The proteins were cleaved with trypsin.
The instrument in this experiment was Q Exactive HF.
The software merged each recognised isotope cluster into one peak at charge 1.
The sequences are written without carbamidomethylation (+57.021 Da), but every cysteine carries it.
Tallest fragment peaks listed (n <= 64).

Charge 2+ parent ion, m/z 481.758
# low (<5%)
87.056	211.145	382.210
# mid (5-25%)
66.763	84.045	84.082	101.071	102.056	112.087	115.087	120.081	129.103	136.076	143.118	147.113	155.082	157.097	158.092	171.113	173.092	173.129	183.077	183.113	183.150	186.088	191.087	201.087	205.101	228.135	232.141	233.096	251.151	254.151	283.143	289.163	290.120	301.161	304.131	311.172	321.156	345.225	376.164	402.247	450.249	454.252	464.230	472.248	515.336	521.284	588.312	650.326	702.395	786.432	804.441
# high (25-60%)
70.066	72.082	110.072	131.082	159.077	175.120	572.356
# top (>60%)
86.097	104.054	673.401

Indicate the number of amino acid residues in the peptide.
9 amino acid residues.

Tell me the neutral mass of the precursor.
Neutral mass: 961.501 Da; formula: (m/z − 1.00728) × 2.

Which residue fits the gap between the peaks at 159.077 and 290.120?
Taking the difference yields 131.043, in agreement with methionine (M), residue mass 131.040.

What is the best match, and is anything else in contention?
1. SAMTGLINR (confidence 99%)

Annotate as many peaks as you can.
175.120 y1; 289.163 y2; 402.247 y3; 515.336 y4; 572.356 y5; 673.401 y6; 804.441 y7; 159.077 b2; 290.120 b3; 158.092 y1-NH3; 786.432 y7-H2O; 131.082 a2; 143.118 internal GL-CO; 171.113 internal GL; 205.101 internal MT-CO; 228.135 internal IN; 233.096 internal MT; 304.131 internal AMT; 86.097 imm(L/I); 87.056 imm(N); 104.054 imm(M); 112.087 imm(R-NH3)

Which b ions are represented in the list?
b2 and b3.

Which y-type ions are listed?
y1, y2, y3, y4, y5, y6 and y7.

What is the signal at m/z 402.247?
That peak, m/z 402.247, is y3: the last 3 residues (INR), charge 1+.

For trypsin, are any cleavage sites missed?
Zero missed sites.